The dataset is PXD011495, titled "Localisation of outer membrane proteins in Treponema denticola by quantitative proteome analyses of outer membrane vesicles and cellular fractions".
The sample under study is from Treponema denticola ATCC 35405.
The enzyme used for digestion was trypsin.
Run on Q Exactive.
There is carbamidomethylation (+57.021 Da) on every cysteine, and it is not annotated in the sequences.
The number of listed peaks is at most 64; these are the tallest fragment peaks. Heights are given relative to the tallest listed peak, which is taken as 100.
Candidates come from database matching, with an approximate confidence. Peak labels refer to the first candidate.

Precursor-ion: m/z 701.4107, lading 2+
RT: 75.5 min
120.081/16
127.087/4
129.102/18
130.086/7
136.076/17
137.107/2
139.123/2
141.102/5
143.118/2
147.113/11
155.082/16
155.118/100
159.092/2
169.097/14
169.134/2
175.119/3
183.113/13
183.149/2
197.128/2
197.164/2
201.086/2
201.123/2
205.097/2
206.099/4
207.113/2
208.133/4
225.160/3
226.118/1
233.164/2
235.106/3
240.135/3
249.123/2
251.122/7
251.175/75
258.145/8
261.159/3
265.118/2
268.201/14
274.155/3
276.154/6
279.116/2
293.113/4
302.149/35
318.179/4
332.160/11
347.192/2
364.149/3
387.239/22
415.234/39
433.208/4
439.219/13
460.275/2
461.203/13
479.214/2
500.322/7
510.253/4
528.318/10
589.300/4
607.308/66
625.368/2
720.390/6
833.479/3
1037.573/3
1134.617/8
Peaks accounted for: 251.18 (b2-NH3); 607.31 (y5); 415.23 (int PGFL); 302.15 (int PGF); 129.10 (y1-H2O); 136.08 (immonium Y); 120.08 (immonium F); 268.20 (b2); 439.22 (y3); 461.20 (int PAYE); 147.11 (y1); 332.16 (int PAY); 528.32 (int PGFLI); 258.15 (y2-H2O); 1134.62 (y10); 130.09 (y1-NH3); 276.15 (y2); 720.39 (y6); 510.25 (y4); 318.18 (int GFL); 589.30 (y5-H2O); 364.15 (int AYE); 833.48 (y7); 1037.57 (y9); 625.37 (int PGFLIP)
Putative peptide: [Delta:H(2)C(2)]-IKPGFLIPAYEK (0.85)
PTMs: an acetaldehyde adduct on the N-terminus
Monoisotopic mass: 1400.8068 Da
Backbone bonds with an ion: 9 of 11
Source protein: Flagellar filament outer layer protein (flaA, Q73M00)
Protein's organism: Treponema denticola
Neutral mass: 1400.807 Da
Stretches of unproven order: I1-K2, G4-F5